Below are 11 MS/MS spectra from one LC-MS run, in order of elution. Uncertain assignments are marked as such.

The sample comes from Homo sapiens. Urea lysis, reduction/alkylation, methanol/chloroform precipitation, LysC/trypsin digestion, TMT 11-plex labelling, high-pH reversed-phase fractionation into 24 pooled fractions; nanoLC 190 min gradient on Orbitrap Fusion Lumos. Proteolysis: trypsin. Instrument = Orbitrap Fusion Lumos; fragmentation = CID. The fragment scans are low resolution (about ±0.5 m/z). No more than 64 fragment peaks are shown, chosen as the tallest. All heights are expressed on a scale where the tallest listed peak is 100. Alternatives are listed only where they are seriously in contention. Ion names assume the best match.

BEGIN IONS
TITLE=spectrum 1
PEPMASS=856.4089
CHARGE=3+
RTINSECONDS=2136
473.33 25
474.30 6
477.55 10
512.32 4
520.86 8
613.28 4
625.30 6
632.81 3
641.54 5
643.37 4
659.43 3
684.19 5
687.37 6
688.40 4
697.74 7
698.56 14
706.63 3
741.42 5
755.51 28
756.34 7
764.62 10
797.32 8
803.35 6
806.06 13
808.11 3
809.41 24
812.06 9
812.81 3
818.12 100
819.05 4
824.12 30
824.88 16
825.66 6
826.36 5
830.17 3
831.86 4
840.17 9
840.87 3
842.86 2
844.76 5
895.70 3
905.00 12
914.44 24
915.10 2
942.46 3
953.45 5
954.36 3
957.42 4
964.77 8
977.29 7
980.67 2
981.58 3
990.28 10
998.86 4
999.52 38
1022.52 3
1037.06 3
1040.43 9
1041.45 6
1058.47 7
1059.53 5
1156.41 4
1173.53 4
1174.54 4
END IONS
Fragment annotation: no assignments
Rank 1: unknown

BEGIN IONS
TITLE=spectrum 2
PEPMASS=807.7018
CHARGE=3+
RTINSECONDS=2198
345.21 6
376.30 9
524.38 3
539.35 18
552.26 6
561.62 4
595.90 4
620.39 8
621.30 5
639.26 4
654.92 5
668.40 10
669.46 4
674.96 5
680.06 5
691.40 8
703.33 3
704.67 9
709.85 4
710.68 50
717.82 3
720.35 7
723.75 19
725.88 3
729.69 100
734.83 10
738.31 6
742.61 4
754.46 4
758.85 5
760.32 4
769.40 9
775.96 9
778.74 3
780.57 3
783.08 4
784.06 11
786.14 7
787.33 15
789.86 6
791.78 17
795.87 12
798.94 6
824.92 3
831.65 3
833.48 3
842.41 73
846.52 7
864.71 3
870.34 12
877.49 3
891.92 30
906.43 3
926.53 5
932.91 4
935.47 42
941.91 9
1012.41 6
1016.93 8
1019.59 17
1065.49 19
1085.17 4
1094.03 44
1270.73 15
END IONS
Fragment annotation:
  376.30 y1
  539.35 y2
  552.26 b5
  639.26 b6
  654.92 y9^2
  668.40 y3
  669.46 y3+i
  709.85 b13-H2O^2
  710.68 y16^3
  720.35 b7-H2O
  729.69 y17^3
  734.83 y10^2
  738.31 b7
  769.40 y4
  784.06 y18^3
  791.78 y11^2
  842.41 y12^2
  870.34 y5
  877.49 b16^2
  891.92 y13^2
  935.47 y14^2
  941.91 b17^2
  1016.93 y15^2
  1065.49 y16^2
  1094.03 y17^2
Rank 1: AYGPYSVTNC(cam)GEHDTTEYK(tmt) (99%)
Modified residues: carbamidomethylation on C10 and a TMT 6/10/11-plex tag on K19
Molecular formula: C102[13C]4H154N25[15N]O37S
Protein: Tyrosine-protein phosphatase non-receptor type 6 (PTPN6, P29350)
Residues: 373-391

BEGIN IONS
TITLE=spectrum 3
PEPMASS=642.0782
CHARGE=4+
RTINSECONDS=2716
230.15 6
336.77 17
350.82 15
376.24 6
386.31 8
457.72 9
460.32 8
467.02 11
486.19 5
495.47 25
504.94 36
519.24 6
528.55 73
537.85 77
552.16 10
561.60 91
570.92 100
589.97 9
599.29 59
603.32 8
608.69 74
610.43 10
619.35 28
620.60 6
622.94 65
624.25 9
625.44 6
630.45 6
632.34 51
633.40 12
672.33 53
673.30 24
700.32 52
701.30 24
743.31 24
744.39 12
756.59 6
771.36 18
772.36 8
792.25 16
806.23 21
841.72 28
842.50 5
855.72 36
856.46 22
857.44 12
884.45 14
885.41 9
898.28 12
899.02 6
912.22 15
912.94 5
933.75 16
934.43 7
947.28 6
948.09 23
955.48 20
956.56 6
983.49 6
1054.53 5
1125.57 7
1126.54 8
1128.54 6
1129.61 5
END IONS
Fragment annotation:
  336.77 y6^2
  460.32 y4
  467.02 b11^3
  504.94 b12^3
  519.24 b3-H2O
  537.85 b13^3
  570.92 b14^3
  608.69 b15^3
  632.34 b16^3
  672.33 y6
  673.30 y6+i
  743.31 y7
  744.39 y7+i
  756.59 b12^2
  806.23 b13^2
  855.72 b14^2
  856.46 y8
  857.44 y8+i
  912.22 b15^2
  955.48 y9
  956.56 y9+i
  1054.53 y10
Rank 1: (tmt)-SGYHQS(fo)ASEHGLVVIAPDTSPR (15%); alternatively (tmt)-SGYHQSAS(fo)EHGLVVIAPDTSPR (10%); alternatively (tmt)-S(fo)GYHQSASEHGLVVIAPDTSPR (10%)
The fragments leave the site open.

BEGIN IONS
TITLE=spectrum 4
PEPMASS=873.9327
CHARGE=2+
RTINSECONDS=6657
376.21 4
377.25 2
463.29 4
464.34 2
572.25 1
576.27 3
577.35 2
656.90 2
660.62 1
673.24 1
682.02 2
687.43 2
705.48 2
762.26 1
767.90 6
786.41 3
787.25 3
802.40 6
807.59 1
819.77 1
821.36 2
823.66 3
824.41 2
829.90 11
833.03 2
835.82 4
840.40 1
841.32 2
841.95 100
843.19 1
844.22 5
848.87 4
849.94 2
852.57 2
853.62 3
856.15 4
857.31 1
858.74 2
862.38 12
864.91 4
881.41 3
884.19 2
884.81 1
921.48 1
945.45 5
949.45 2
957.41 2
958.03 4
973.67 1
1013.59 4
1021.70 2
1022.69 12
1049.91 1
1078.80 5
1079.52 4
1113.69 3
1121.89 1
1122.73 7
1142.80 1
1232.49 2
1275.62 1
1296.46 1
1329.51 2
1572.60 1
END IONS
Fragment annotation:
  802.40 b5
  864.91 parent-H2O^2
  945.45 y7
  1079.52 b7-NH3
Rank 1: (tmt)-SIQEDFM(ox)AELYR (60%)

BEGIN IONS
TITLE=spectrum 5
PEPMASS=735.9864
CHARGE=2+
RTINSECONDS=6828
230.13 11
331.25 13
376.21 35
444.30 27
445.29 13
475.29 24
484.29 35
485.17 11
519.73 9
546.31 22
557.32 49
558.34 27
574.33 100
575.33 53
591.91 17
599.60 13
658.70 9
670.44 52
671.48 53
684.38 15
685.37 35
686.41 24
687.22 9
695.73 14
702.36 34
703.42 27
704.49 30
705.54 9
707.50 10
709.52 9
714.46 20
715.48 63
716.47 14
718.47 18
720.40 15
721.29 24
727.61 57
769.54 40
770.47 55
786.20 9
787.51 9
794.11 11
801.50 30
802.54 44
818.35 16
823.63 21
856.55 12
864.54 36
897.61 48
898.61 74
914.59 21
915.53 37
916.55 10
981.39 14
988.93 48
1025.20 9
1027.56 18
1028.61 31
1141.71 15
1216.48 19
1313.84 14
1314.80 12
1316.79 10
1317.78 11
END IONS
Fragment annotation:
  331.25 b1
  376.21 y1
  444.30 b2
  557.32 b3
  574.33 y3
  670.44 b4
  684.38 y4-H2O
  702.36 y4
  769.54 b5
  801.50 y5
  897.61 b6
  914.59 y6
  1027.56 y7
Rank 1: (tmt)-TILLVQPTK(tmt) (99%)
Modified residues: a TMT 6/10/11-plex tag on the N-terminus and a TMT 6/10/11-plex tag on K9
Molecular formula: C63[13C]8H125N13[15N]2O17
Protein: Enhancer of rudimentary homolog (ERH, P84090)
Residues: 4-12
Peptide ends: one end was not made by the enzyme

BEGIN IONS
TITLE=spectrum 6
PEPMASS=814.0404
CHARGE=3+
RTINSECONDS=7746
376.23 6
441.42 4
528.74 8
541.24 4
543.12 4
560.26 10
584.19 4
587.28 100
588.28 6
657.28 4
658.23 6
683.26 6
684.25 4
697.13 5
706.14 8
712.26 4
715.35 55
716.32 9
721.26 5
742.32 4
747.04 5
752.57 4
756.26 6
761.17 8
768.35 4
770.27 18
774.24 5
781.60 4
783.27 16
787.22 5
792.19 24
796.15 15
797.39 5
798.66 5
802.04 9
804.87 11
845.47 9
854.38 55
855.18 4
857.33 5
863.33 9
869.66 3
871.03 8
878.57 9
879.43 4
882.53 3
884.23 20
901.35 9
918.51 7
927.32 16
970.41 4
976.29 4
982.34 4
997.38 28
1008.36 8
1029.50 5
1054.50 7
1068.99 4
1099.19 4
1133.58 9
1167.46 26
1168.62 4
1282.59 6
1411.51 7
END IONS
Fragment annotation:
  560.26 b3-H3PO4
  587.28 y4
  588.28 y4+i
  658.23 b3
  715.35 y5
  716.32 y5+i
  721.26 b11-H3PO4^2
  770.27 b11^2
  804.87 b12-H2O^2
  854.38 b13-H2O^2
  863.33 b13^2
  878.57 b14-H3PO4^2
  884.23 b5
  901.35 y7
  927.32 b14^2
  982.34 y16^2
  997.38 b6
  1029.50 y8
  1054.50 b7
  1068.99 b16^2
  1133.58 b17^2
  1167.46 b8
  1168.62 b8+i
  1282.59 b9
  1411.51 b10
Rank 1: (tmt)-C(cam)ST(ph)PELGLDEQSVQPWER (60%); alternatively (tmt)-C(cam)S(ph)TPELGLDEQSVQPWER (40%)
The fragments leave the site open.
Protein: KAT8 regulatory NSL complex subunit 1 (KANSL1, Q7Z3B3)
Residues: 1020-1037

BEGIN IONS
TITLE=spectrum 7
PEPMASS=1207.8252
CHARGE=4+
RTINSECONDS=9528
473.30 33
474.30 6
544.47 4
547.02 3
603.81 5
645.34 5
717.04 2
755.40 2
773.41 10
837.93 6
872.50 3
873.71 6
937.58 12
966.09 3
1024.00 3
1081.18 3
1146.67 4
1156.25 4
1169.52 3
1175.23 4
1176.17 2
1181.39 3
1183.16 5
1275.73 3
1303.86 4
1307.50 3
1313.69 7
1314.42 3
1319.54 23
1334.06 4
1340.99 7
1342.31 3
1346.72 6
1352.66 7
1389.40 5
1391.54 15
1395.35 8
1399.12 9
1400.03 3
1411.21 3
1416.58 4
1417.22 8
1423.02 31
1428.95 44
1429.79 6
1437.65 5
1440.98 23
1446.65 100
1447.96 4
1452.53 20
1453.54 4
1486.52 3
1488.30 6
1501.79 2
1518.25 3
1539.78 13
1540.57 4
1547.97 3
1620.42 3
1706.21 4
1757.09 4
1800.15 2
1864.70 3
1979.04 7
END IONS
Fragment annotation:
  473.30 y2
  474.30 y2+i
  544.47 y3
  603.81 b6^2
  645.34 y4
  717.04 b8^2
  755.40 y5-H2O
  773.41 y5
  872.50 y6
  937.58 b12^2
  966.09 b13^2
  1146.67 b16^2
  1303.86 b7
  1391.54 y23^2 or b20^2
  1416.58 y11
  1539.78 b23^2
  1706.21 b26^2
  1864.70 b29^2
Rank 1: (tmt)-EFEVK(tmt)DPELEAQGDDMVC(cam)DDPEAGEM(ox)TSENLVQTAPK(tmt) picked at isotope +1 (55%); alternatively (tmt)-EFEVK(tmt)DPELEAQGDDM(ox)VC(cam)DDPEAGEMTSENLVQTAPK(tmt) picked at isotope +1 (40%)
The fragments leave the site open.
Protein: ATP-dependent RNA helicase DDX24 (DDX24, Q9GZR7)
Residues: 117-153

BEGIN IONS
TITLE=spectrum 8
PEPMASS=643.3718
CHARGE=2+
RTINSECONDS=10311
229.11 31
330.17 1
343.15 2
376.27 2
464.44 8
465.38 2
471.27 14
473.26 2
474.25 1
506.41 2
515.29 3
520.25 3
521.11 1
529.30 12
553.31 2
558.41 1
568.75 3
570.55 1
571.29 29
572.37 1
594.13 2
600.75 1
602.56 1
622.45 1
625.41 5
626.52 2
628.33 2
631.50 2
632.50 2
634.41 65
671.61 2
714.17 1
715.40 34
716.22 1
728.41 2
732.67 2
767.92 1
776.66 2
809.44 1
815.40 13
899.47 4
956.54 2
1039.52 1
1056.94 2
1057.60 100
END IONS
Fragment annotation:
  229.11 y2
  471.27 b2
  571.29 y6
  572.37 y6+i
  634.41 parent-H2O^2
  715.40 b4
  716.22 b4+i
  815.40 y8
  899.47 b6
  956.54 b7
  1057.60 b8
Rank 1: (tmt)-QIPFPSGTPL (99%)
Modified residues: a TMT 6/10/11-plex tag on the N-terminus
Molecular formula: C58[13C]4H97N12[15N]O16
Protein: Aminoacyl tRNA synthase complex-interacting multifunctional protein 1 (AIMP1, Q12904)
Residues: 77-86
Peptide ends: one end was not made by the enzyme

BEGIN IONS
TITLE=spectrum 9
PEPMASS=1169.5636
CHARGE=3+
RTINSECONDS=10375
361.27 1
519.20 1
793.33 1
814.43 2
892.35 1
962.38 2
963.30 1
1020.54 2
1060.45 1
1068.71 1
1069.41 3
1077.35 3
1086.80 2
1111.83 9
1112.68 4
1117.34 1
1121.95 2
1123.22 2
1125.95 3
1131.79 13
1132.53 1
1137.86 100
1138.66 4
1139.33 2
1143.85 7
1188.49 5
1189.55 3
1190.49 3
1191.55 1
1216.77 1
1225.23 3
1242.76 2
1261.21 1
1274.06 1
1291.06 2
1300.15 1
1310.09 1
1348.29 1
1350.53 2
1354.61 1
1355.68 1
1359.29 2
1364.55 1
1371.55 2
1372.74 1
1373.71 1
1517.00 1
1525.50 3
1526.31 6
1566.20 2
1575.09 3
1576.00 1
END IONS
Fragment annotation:
  1188.49 y11
  1189.55 y11+i
  1225.23 y22-H2O^2
  1575.09 b27^2
Rank 1: (tmt)-MPLLELGGETTPPLSTERS(ph)PEAVGSEC(cam)PSR (80%)

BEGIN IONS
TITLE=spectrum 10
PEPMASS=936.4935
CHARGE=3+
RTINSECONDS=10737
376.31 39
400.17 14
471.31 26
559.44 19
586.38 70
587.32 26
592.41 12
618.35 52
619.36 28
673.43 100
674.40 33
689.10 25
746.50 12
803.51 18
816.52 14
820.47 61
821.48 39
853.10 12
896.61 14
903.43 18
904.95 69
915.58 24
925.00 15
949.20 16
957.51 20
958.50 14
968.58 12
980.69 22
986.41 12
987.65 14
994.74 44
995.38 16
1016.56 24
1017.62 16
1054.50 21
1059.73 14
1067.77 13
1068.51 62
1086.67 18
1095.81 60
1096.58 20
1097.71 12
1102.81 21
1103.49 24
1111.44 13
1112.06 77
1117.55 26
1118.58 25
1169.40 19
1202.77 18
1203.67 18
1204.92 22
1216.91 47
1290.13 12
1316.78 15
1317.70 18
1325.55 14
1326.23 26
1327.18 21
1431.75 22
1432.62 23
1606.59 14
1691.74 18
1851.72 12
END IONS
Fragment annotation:
  376.31 y1
  400.17 b2
  471.31 b3
  559.44 y7^2
  586.38 y3
  587.32 y3+i
  618.35 b4
  673.43 y4
  674.40 y4+i
  689.10 y9^2
  746.50 y10^2
  816.52 b6
  820.47 y5
  821.48 y5+i
  853.10 y12^2
  896.61 y13^2
  903.43 b7
  957.51 y6
  958.50 y6+i
  987.65 y15-H2O^2
  994.74 b16^2
  1016.56 b8
  1017.62 b8+i
  1068.51 b17^2
  1095.81 y17^2
  1103.49 b9 or b18-NH3^2
  1111.44 b18^2
  1117.55 y7
  1169.40 y18^2
  1202.77 b10
  1204.92 y19^2
  1216.91 b20^2
  1316.78 b11
  1431.75 b12
  1432.62 b12+i
Rank 1: (tmt)-GIAFPTSISVNN(deam)C(cam)VC(cam)HFSPLK(tmt) (80%); alternatively (tmt)-GIAFPTSISVN(deam)NC(cam)VC(cam)HFSPLK(tmt) (15%)
The fragments leave the site open.
Protein: Proliferation-associated protein 2G4 (PA2G4, Q9UQ80)
Residues: 73-93

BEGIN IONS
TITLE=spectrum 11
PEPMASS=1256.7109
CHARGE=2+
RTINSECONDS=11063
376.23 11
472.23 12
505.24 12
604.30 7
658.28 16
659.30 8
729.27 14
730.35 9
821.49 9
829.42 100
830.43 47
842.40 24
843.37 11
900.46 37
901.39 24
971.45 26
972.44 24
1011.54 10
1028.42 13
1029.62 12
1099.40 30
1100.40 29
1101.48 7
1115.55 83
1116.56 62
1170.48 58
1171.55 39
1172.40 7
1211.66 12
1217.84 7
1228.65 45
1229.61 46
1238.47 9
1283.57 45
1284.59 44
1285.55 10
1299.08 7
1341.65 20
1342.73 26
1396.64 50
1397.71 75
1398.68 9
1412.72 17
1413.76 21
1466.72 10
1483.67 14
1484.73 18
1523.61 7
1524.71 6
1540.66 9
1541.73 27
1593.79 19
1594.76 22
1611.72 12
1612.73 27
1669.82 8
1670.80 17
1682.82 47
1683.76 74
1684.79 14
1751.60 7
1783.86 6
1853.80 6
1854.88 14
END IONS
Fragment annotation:
  376.23 y1
  472.23 b2
  505.24 y2
  604.30 y3
  658.28 b4
  659.30 b4+i
  729.27 b5
  829.42 y5
  830.43 y5+i
  842.40 b6
  843.37 b6+i
  900.46 y6
  901.39 y6+i
  971.45 b7
  1011.54 y7-NH3 or y17-H2O^2
  1028.42 y7
  1099.40 b8
  1115.55 y8
  1116.56 y8+i
  1170.48 b9
  1171.55 b9+i
  1211.66 y9-NH3
  1228.65 y9
  1283.57 b10
  1284.59 b10+i
  1341.65 y10
  1396.64 b11
  1412.72 y11
  1466.72 b12-NH3
  1483.67 b12
  1593.79 b13-H2O
  1594.76 b13-NH3
  1611.72 b13
  1669.82 y13
  1682.82 b14
  1853.80 y15
Rank 1: (tmt)-LEGEALEQAIISQAPQVEK(tmt) picked at isotope +1 (95%)
Modified residues: a TMT 6/10/11-plex tag on the N-terminus and a TMT 6/10/11-plex tag on K19
Molecular formula: C105[13C]8H189N25[15N]2O36
Protein: Tyrosine-protein kinase ZAP-70 (ZAP70, P43403)
Residues: 133-151